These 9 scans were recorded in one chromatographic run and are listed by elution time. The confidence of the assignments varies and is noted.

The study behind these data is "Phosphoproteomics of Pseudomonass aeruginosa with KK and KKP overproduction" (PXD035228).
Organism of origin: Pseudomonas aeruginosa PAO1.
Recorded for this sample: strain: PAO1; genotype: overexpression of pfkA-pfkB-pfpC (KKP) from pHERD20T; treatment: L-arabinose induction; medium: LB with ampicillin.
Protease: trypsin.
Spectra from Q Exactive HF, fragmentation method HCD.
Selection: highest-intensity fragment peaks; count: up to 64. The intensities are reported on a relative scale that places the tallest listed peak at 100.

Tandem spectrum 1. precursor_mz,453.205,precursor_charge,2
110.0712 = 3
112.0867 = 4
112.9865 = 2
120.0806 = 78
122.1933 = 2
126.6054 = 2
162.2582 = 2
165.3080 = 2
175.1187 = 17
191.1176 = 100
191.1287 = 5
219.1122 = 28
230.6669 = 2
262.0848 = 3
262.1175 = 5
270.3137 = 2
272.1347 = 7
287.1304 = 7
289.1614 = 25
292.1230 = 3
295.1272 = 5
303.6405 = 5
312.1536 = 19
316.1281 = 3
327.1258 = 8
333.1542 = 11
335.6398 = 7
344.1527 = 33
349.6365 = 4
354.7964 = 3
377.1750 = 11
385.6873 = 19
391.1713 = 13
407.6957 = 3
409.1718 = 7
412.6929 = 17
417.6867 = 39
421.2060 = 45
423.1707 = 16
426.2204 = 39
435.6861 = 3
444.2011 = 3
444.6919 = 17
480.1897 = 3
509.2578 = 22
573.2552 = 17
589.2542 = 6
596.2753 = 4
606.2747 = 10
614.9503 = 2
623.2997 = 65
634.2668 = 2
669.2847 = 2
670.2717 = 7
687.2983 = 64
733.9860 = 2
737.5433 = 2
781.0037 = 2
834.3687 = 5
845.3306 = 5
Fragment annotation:
  175.1187 y1
  289.1614 y2
  426.2204 y3
  573.2552 y4
  287.1304 y4++
  687.2983 y5
  344.1527 y5++
  834.3687 y6
  417.6867 y6++
  219.1122 b2
  333.1542 b3
  480.1897 b4
  272.1347 y2-NH3
  509.2578 y4-CH4SO
  623.2997 y5-CH4SO
  670.2717 y5-NH3
  312.1536 y5-CH4SO++
  335.6398 y5-NH3++
  385.6873 y6-CH4SO++
  409.1718 y6-NH3++
  316.1281 b3-NH3
  191.1176 a2
  421.2060 parent-CH4SO++
  444.2011 parent-H2O++
  444.6919 parent-NH3++
  262.0848 int(NM(+15.99))
  262.1175 int(FN)
  110.0712 immonium H
  112.0867 immonium R-NH3
  120.0806 immonium F
Proposed peptide: AFNM(+15.99)HNR
Match confidence: 99%
Molecular formula: C37H56N14O11S
Calculated mass: 904.3974 Da
Species: Pseudomonas aeruginosa

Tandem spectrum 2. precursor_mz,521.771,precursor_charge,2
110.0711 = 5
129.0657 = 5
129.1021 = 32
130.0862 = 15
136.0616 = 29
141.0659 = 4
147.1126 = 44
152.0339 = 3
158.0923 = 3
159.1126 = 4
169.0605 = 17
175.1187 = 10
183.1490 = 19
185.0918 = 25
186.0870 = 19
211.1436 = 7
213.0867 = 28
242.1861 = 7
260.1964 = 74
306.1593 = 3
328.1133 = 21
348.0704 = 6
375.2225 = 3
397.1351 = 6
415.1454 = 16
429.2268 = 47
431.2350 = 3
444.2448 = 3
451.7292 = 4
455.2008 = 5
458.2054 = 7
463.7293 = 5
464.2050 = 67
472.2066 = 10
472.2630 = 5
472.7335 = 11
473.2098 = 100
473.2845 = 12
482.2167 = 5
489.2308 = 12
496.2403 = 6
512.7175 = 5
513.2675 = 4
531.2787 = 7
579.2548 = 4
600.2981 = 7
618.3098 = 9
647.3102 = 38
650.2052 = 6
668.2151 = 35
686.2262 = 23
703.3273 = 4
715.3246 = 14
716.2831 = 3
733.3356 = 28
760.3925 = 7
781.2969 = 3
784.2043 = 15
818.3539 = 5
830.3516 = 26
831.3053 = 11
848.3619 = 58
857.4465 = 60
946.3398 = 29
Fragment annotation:
  175.1187 y1
  431.2350 y3
  647.3102 y5
  760.3925 y6
  857.4465 y7
  429.2268 y7++
  186.0870 b2
  169.0605 b2-NH3
  158.0923 a2
Proposed peptide: GQPISEQQR
Match confidence: 98%
Molecular formula: C42H71N15O16
Calculated mass: 1041.5203 Da
Species: Pseudomonas aeruginosa

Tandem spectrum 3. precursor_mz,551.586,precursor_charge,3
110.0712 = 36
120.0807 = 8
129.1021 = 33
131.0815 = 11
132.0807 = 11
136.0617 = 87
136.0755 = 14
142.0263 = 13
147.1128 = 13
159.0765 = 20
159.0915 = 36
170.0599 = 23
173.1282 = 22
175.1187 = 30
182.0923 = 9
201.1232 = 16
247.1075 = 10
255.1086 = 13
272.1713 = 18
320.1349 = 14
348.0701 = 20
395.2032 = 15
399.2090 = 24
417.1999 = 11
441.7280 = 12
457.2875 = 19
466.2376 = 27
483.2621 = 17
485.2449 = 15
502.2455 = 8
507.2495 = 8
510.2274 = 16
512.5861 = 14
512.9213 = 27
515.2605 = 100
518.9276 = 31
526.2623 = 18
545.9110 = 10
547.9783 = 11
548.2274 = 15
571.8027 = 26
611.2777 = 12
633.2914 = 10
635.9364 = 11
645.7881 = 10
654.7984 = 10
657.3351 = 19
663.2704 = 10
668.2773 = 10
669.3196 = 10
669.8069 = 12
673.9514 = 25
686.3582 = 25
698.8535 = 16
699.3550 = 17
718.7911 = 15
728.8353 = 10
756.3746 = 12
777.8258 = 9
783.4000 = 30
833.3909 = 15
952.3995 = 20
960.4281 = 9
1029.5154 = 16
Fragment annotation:
  175.1187 y1
  272.1713 y2
  457.2875 y4
  686.3582 y6
  833.3909 y7
  417.1999 y7++
  1029.5154 y9
  515.2605 y9++
  571.8027 y10++
  657.3351 y12++
  159.0765 b2
  483.2621 y9-CH4SO++
  698.8535 y13-H3PO4++
  526.2623 b6-H3PO4
  131.0815 a2
  518.9276 parent-H3PO4+++
  545.9110 parent-NH3+++
  699.3550 y13-H3PO4++ iso1
Proposed peptide: TGT(+79.97)GNLPVM(+15.99)NDGKPR
Match confidence: 95%
Molecular formula: C64H110N21O26PS
Calculated mass: 1651.7389 Da
Species: Pseudomonas aeruginosa

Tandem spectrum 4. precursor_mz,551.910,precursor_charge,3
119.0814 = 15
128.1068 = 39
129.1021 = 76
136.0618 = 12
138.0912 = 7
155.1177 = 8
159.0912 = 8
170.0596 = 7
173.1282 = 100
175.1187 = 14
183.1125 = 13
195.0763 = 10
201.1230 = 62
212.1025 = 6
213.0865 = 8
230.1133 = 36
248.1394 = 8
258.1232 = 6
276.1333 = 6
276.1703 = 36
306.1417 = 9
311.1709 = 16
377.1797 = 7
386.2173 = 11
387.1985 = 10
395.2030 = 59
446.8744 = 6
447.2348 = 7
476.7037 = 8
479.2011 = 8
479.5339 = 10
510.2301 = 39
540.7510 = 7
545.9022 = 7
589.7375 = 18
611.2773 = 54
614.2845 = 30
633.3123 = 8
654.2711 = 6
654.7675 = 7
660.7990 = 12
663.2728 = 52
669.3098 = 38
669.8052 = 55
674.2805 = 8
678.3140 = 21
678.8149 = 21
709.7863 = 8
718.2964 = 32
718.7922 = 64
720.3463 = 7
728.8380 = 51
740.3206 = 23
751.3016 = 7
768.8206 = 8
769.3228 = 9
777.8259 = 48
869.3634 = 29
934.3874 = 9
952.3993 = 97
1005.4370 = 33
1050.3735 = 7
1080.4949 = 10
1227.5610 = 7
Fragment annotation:
  175.1187 y1
  395.2030 y3
  510.2301 y4
  611.2773 y5
  306.1417 y5++
  740.3206 y6
  869.3634 y7
  1050.3735 y8
  589.7375 y9++
  663.2728 y10++
  777.8259 y12++
  201.1230 b2
  952.3993 y8-H3PO4
  476.7037 y8-H3PO4++
  1080.4949 y9-H3PO4
  540.7510 y9-H3PO4++
  1227.5610 y10-H3PO4
  614.2845 y10-H3PO4++
  654.2711 y10-H2O++
  678.3140 y11-H3PO4++
  718.2964 y11-H2O++
  718.7922 y11-NH3++
  728.8380 y12-H3PO4++
  768.8206 y12-H2O++
  183.1125 b2-H2O
  311.1709 b3-H2O
  173.1282 a2
  545.9022 parent-H2O+++
  212.1025 int(TQ-H2O)
  230.1133 int(TQ)
  248.1394 int(QF-CO)
  276.1333 int(QF)
  276.1703 int(FK)
  377.1797 int(TQF)
  654.7675 y10-H2O++ iso1
  678.8149 y11-H3PO4++ iso1
  769.3228 y12-H2O++ iso1
Proposed peptide: VTQFKT(+79.97)EETDGYR
Match confidence: 99%
Molecular formula: C68H105N18O28P
Calculated mass: 1652.7083 Da
Species: Pseudomonas aeruginosa

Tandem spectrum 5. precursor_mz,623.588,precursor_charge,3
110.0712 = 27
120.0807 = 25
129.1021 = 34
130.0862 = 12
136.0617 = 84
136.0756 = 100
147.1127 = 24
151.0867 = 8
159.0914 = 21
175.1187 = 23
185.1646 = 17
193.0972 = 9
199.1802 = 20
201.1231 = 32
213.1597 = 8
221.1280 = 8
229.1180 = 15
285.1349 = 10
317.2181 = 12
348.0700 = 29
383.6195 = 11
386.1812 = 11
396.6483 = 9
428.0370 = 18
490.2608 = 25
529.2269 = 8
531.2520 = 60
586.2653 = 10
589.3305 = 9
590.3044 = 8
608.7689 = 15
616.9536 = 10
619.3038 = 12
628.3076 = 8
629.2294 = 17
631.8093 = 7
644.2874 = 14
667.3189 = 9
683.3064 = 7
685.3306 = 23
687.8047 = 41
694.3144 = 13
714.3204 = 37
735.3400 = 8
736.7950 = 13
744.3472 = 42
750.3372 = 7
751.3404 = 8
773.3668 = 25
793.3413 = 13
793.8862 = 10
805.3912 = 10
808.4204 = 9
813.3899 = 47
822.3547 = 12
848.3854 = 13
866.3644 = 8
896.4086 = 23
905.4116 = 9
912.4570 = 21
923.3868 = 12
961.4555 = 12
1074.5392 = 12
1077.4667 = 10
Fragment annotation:
  175.1187 y1
  629.2294 y5
  396.6483 y6++
  285.1349 b2
  386.1812 b3
  628.3076 b5
  685.3306 b6
  848.3854 b7
  905.4116 b8
  1077.4667 b10
  531.2520 y5-H3PO4
  694.3144 y6-H3PO4
  751.3404 y7-H3PO4
  866.3644 y8-H3PO4
  923.3868 y9-H3PO4
  667.3189 b6-H2O
  110.0712 immonium H
  120.0807 immonium F
  136.0756 immonium Y
Proposed peptide: FHTELGYGDGYGS(+79.97)TER
Match confidence: 50%
Not ruled out: FHTELGYGDGYGST(+79.97)ER, probability 50%
The doubt is over which residue is modified.
Species: Pseudomonas aeruginosa

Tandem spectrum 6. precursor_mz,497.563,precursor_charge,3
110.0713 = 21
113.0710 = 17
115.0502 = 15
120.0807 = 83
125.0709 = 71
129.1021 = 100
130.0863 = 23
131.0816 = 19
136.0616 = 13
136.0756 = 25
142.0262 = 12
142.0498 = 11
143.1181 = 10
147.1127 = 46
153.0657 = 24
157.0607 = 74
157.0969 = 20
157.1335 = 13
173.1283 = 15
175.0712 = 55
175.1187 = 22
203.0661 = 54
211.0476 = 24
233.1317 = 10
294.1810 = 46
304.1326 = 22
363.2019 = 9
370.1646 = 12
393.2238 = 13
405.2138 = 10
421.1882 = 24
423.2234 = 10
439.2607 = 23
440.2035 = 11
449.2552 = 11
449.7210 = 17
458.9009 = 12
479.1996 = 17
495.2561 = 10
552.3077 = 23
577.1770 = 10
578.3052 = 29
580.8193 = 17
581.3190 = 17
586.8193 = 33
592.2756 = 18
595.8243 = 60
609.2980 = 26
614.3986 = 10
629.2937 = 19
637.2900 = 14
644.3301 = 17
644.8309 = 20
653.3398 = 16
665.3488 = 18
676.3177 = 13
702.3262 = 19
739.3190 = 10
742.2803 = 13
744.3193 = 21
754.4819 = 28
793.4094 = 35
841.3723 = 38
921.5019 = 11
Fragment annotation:
  147.1127 y1
  294.1810 y2
  423.2234 y3
  665.3488 y5
  793.4094 y6
  921.5019 y7
  702.3262 y11++
  203.0661 b2
  129.1021 y1-H2O
  130.0863 y1-NH3
  405.2138 y3-H2O
  552.3077 y9-H3PO4++
  595.8243 y10-H3PO4++
  653.3398 y11-H3PO4++
  175.0712 a2
  120.0807 immonium F
Proposed peptide: SDSS(+79.97)LKQELEFK
Match confidence: 95%
Molecular formula: C61H100N15O26P
Calculated mass: 1489.6702 Da
Species: Pseudomonas aeruginosa

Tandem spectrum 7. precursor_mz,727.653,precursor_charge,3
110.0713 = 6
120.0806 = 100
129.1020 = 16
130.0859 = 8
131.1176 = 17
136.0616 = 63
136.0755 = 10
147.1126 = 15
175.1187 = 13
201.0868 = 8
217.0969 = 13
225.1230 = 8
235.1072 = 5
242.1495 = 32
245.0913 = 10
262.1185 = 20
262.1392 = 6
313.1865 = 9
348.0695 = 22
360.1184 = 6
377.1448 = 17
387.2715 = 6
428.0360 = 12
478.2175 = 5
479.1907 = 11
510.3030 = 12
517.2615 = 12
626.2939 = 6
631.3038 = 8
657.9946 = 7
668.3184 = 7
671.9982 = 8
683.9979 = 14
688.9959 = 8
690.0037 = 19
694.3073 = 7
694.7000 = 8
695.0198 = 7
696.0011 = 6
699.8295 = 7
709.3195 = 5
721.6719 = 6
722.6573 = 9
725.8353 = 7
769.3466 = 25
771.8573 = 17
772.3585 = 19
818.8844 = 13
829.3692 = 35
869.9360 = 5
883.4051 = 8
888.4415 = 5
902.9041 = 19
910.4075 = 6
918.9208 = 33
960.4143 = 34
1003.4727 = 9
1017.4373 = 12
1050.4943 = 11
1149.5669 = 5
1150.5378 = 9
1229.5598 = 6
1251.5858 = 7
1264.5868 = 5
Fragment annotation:
  147.1126 y1
  262.1392 y2
  517.2615 y5
  631.3038 y6
  888.4415 y8
  1003.4727 y9
  1150.5378 y10
  1251.5858 y11
  626.2939 y11++
  699.8295 y12++
  771.8573 y14++
  829.3692 y15++
  902.9041 y16++
  1017.4373 y18++
  262.1185 b2
  377.1448 b3
  960.4143 b17++
  129.1020 y1-H2O
  130.0859 y1-NH3
  245.0913 b2-NH3
  360.1184 b3-NH3
  217.0969 int(SF-H2O)
  235.1072 int(SF)
  120.0806 immonium F
  772.3585 y14++ iso1
Proposed peptide: FNDFDGSFTFDEKNPSADK
Match confidence: 99%
Molecular formula: C97H133N23O35
Calculated mass: 2179.9334 Da
Species: Pseudomonas aeruginosa

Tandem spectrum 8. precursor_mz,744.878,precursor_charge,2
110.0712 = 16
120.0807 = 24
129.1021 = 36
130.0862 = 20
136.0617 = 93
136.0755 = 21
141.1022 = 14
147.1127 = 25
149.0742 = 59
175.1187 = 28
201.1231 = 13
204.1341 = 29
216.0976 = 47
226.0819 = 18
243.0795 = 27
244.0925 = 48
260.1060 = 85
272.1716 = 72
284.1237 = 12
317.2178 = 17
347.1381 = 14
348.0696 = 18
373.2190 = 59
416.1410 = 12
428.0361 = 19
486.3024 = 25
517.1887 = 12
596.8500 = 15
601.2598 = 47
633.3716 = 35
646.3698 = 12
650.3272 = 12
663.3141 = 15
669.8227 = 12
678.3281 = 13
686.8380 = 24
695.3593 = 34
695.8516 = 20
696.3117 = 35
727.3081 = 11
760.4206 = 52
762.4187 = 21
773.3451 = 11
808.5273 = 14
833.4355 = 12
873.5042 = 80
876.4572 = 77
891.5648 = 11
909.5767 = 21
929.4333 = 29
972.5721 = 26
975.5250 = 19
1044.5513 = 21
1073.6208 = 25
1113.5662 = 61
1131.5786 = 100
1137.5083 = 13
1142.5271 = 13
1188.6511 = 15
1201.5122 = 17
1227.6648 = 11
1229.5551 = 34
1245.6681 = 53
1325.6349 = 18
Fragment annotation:
  147.1127 y1
  204.1341 y2
  317.2178 y3
  760.4206 y7
  873.5042 y8
  972.5721 y9
  1073.6208 y10
  1188.6511 y11
  1245.6681 y12
  244.0925 b2
  416.1410 b4
  517.1887 b5
  129.1021 y1-H2O
  130.0862 y1-NH3
  1227.6648 y12-H2O
  226.0819 b2-H2O
  216.0976 a2
Proposed peptide: NEGDTVLSNELLGK
Match confidence: 99%
Molecular formula: C62H105N17O25
Calculated mass: 1487.7468 Da
Species: Pseudomonas aeruginosa

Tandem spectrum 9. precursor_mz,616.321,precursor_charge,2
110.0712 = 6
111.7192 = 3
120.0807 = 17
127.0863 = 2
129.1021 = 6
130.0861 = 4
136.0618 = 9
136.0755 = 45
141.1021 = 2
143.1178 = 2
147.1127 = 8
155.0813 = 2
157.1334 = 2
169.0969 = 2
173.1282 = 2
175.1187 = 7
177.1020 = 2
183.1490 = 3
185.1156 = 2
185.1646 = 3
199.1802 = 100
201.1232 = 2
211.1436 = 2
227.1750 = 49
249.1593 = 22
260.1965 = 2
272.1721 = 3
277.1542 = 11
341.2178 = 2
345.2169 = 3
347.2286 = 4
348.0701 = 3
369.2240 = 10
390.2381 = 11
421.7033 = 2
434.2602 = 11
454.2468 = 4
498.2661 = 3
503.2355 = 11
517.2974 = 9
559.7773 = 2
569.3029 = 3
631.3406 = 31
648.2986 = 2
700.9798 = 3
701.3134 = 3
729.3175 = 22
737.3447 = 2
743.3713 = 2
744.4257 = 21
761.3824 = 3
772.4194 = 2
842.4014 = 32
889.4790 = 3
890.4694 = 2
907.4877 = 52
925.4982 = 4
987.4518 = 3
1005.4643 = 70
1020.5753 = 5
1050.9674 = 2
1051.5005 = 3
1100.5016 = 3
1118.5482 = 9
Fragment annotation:
  147.1127 y1
  260.1965 y2
  347.2286 y3
  434.2602 y4
  729.3175 y6
  842.4014 y7
  421.7033 y7++
  1005.4643 y8
  503.2355 y8++
  1118.5482 y9
  559.7773 y9++
  227.1750 b2
  390.2381 b3
  129.1021 y1-H2O
  130.0861 y1-NH3
  517.2974 y5-H3PO4
  631.3406 y6-H3PO4
  744.4257 y7-H3PO4
  907.4877 y8-H3PO4
  987.4518 y8-H2O
  454.2468 y8-H3PO4++
  1020.5753 y9-H3PO4
  199.1802 a2
  173.1282 int(SI-CO)
  201.1232 int(SI)
  249.1593 int(LY-CO)
  277.1542 int(LY)
  136.0755 immonium Y
Proposed peptide: LLYLNT(+79.97)SSIK
Match confidence: 95%
Molecular formula: C53H91N12O19P
Calculated mass: 1230.6261 Da
Species: Pseudomonas aeruginosa